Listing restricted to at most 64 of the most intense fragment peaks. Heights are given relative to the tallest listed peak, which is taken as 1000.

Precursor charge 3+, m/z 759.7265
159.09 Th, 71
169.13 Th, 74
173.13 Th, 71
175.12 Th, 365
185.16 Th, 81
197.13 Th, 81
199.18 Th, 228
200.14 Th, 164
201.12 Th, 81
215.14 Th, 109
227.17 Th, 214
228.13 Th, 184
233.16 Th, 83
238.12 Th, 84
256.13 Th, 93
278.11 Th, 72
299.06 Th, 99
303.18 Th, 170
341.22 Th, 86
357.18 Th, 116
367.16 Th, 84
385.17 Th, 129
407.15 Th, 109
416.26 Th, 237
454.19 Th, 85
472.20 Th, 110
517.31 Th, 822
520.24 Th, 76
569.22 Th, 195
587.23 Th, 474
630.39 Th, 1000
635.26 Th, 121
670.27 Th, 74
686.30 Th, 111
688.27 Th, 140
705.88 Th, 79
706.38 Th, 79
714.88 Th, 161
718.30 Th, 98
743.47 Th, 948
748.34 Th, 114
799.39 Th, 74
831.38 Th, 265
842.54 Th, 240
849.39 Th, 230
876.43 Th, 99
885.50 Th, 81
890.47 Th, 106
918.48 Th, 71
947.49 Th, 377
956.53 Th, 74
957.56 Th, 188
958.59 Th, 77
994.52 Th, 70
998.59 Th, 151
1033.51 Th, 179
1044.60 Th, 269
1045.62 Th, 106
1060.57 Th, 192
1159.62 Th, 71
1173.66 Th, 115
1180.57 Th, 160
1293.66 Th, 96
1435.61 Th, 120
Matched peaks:
mz,ion
175.12,y1
303.18,y2
416.26,y3
517.31,y4
630.39,y5
743.47,y6
842.54,y7
957.56,y8
1044.60,y9
714.88,y13^2
278.11,b3
407.15,b4
520.24,b5
635.26,b6
748.34,b7
849.39,b8
1435.61,b14
705.88,y13-H2O^2
831.38,b8-H2O
197.13,int LT-H2O
199.18,int IL-CO
215.14,int LT
227.17,int IL
238.12,int TPG-H2O
256.13,int TPG
357.18,int GGEL
385.17,int PGTE
472.20,int PGTES
587.23,int PGTESD
706.38,y13-H2O^2 M+1
What it could be: {"YGGELDLTPGTESDVILTLQR": 0.99}

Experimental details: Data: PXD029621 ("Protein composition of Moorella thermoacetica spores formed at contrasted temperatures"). Derived from Moorella thermoacetica ATCC 39073. Sample details: strain: ATCC 39073; material: spores; treatment: sporulation at 55 °C; medium: meat liver agar; extract: total spore protein extract. The digesting enzyme was trypsin. MS instrument: Exactive Plus | fragmentation: HCD.